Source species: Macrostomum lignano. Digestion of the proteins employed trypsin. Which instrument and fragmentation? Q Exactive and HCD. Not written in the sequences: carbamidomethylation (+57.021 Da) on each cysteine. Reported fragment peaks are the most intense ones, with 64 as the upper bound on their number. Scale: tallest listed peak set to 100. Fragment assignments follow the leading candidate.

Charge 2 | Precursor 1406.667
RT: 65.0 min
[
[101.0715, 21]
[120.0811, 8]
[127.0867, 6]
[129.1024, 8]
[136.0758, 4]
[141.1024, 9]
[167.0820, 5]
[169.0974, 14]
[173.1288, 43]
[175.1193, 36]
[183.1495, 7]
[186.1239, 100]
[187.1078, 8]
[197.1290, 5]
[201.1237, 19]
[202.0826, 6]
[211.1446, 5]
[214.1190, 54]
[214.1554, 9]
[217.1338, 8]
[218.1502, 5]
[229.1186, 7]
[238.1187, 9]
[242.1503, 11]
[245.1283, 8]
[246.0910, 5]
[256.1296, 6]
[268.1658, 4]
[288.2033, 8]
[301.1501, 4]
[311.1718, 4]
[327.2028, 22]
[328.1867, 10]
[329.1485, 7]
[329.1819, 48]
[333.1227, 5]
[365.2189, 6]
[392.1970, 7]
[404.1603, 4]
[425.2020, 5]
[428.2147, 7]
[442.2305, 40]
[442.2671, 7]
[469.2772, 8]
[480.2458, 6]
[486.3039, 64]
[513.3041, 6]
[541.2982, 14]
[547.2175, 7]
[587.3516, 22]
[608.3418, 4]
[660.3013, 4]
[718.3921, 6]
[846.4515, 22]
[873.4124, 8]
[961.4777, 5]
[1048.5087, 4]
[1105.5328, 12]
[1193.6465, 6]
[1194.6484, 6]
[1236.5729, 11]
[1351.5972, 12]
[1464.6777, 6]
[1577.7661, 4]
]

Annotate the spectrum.
101.0715 imm. Q | 136.0758 imm. Y | 169.0974 int VS-H2O | 175.1193 y(1)+ | 186.1239 a(2)+ | 187.1078 int VS | 201.1237 int ID-CO | 202.0826 int SN | 214.1190 b(2)+ | 229.1186 int ID | 246.0910 int NM | 288.2033 y(2)+ | 301.1501 int VSN | 327.2028 b(3)+ | 328.1867 int VID | 333.1227 int SNM | 404.1603 int SNMA | 425.2020 b(4)-NH3+ | 442.2305 b(4)+ | 469.2772 y(4)-NH3+ | 486.3039 y(4)+ | 513.3041 a(5)+ | 541.2982 b(5)+ | 587.3516 y(5)+ | 718.3921 y(6)+ | 846.4515 y(7)+ | 873.4124 b(8)+ | 961.4777 y(8)+ | 1048.5087 y(9)+ | 1105.5328 y(10)+ | 1236.5729 y(11)+ | 1351.5972 y(12)+ | 1464.6777 y(13)+ | 1577.7661 y(14)+

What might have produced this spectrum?
NVIDVSNMAQYLIDMGSDQMTPTIR, 99%

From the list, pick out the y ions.
y1, y2, y4, y5, y6, y7, y8, y9, y10, y11, y12, y13 and y14.